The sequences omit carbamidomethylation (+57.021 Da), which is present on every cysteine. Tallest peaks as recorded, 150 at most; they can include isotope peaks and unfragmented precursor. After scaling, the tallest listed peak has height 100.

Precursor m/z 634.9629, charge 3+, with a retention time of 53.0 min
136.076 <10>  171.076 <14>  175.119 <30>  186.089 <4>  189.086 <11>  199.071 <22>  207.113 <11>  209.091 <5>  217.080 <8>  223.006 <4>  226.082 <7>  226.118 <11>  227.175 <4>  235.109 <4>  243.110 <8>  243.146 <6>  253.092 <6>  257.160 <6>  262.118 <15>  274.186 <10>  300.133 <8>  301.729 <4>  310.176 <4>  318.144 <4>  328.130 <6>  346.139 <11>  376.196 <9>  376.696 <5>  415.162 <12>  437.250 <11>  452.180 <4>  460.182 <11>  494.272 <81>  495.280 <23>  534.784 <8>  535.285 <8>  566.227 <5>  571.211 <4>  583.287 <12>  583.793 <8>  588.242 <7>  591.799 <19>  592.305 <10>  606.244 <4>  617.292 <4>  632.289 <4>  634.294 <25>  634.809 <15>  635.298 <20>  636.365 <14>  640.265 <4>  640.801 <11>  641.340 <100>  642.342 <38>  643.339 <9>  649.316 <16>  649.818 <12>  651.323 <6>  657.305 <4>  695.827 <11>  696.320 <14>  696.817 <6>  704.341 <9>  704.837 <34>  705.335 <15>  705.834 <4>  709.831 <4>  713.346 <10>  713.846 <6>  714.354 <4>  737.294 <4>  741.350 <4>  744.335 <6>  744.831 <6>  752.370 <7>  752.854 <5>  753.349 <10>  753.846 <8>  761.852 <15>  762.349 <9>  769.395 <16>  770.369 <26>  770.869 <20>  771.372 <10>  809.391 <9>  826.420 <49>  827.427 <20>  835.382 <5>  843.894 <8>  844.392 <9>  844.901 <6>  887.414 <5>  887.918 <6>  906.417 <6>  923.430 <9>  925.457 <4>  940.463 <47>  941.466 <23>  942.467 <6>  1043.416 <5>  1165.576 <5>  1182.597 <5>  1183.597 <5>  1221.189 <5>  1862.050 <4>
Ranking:
1. ESFNQDNKNGQFGYVR 99%
Modifications: none; Elemental formula: C82H119N25O28; Calculated mass: 1901.8656 Da; Cleavages seen: 15 of 15; Protein match: Lipoprotein (BATR1942_13985, A0ABM5M0W3); Location: 48-63; Organism: Bacillus atrophaeus; Precursor neutral mass: 1901.867 Da
Labelled peaks:
175.12  y1+ +R
274.19  y2+ +V
437.25  y3+ +Y
494.27  y4+ +G
641.34  y5+ +F
769.40  y6+ +Q
826.42  y7+ +G
940.46  y8+ +N
534.78  y9++ +K
1182.60  y10+ +N
591.80  y10++
649.32  y11++ +D
713.35  y12++ +Q
770.37  y13++ +N
843.89  y14++ +F
887.41  y15++ +S
217.08  b2+ +ES
606.24  b5+ +FNQ
257.16  y2-NH3+
752.37  y6-NH3+
809.39  y7-NH3+
923.43  y8-NH3+
1165.58  y10-NH3+
583.29  y10-NH3++
640.80  y11-NH3++
704.34  y12-H2O++
704.84  y12-NH3++
761.85  y13-NH3++
835.38  y14-NH3++
199.07  b2-H2O+
346.14  b3-H2O+
460.18  b4-H2O+
588.24  b5-H2O+
189.09  a2+
207.11  int(SF-CO)
235.11  int(SF)
243.11  int(NQ)
243.15  int(NK)
262.12  int(FN)
136.08  imm. Y
495.28  y4+ iso1
535.29  y9++ iso1
583.79  y10-NH3++ iso1
592.31  y10++ iso1
642.34  y5+ iso1
643.34  y5+ iso2
649.82  y11++ iso1
705.34  y12-NH3++ iso1
705.83  y12-NH3++ iso2
713.85  y12++ iso1
762.35  y13-NH3++ iso1
770.87  y13++ iso1
771.37  y13++ iso2
827.43  y7+ iso1
844.39  y14++ iso1
887.92  y15++ iso1
941.47  y8+ iso1
942.47  y8+ iso2
1183.60  y10+ iso1

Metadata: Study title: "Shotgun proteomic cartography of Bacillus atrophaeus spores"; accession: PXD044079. The analysed material came from Bacillus atrophaeus ATCC 9372. The digestion used trypsin. Recorded on Q Exactive HF.